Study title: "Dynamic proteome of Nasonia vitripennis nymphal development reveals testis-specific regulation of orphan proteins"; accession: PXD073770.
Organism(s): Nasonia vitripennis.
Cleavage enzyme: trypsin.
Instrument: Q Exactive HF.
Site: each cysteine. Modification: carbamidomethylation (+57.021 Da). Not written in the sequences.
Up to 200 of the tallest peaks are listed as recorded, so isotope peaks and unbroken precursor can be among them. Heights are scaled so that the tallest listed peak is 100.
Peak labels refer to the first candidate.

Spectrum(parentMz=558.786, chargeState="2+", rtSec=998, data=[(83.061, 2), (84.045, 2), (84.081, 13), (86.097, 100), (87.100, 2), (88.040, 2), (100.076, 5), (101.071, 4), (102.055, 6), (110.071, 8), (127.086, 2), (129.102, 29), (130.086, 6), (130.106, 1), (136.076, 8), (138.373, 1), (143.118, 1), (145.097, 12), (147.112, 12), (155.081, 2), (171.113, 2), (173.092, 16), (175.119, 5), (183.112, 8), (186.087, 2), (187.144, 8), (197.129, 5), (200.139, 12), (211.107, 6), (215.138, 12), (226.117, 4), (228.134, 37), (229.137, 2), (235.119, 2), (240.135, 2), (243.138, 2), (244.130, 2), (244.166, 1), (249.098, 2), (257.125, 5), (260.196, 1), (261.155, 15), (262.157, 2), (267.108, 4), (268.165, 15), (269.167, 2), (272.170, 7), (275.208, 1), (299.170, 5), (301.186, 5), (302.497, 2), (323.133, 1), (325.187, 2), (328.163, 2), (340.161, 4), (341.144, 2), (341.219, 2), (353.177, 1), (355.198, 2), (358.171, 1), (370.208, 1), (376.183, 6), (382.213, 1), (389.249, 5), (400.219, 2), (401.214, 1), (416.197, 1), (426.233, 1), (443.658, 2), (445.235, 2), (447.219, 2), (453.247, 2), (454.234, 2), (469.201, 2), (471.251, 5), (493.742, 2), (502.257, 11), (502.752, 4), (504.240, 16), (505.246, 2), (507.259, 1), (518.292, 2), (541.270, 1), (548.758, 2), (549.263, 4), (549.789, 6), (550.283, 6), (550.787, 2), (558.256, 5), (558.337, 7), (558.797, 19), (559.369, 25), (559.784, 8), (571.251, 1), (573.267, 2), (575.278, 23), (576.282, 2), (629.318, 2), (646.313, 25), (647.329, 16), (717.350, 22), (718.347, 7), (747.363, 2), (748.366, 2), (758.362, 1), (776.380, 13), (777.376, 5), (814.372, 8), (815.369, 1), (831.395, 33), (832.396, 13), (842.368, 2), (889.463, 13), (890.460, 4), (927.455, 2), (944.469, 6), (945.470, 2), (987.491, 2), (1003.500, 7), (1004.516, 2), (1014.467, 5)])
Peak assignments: Imm-K-NH3 = 84.081, Imm-L/I = 86.097, Imm-L/I M+1 = 87.100, Imm-D = 88.040, y1-H2O = 129.102, y1-NH3 = 130.086, y1-H2O M+1 = 130.106, a2 = 145.097, y1 = 147.112, b2-H2O = 155.081, b2 = 173.092, NA internal = 186.087, TI-CO internal = 187.144, TI-H2O internal = 197.129, TI internal = 215.138, y2-NH3 = 244.130, NAA internal = 257.125, y2 = 261.155, y2 M+1 = 262.157, b3-H2O = 268.165, b3-H2O M+1 = 269.167, INA internal = 299.170, NAAA internal = 328.163, y3-H2O = 358.171, INAA internal = 370.208, y3 = 376.183, b4-H2O = 382.213, b4 = 400.219, y9 2+ = 416.197, y4 = 447.219, b5-H2O = 453.247, b5-NH3 = 454.234, b5 = 471.251, y5 = 504.240, y5 M+1 = 505.246, y6 = 575.278, y6 M+1 = 576.282, y7 = 646.313, y8 = 717.350, y9-NH3 = 814.372, y9-NH3 M+1 = 815.369, y9 = 831.395, y9 M+1 = 832.396, y10-NH3 = 927.455, y10 = 944.469, y10 M+1 = 945.470
Call: ATINAAAGADNK (prob. 99%)
Modifications: none
Elemental formula: C45H77N15O18
Intensity explained: 55%
From protein: Lissencephaly-1 homolog (100113798, A0A7M7QWW2)
Organism: Nasonia vitripennis
Looks chimeric with: INLEEEKNK/2 at m/z 558.80, with b2 = 228.134, b3 = 341.219, y3 = 389.249, y4 = 518.292, y6 = 776.380, y7 = 889.463, y8 = 1003.500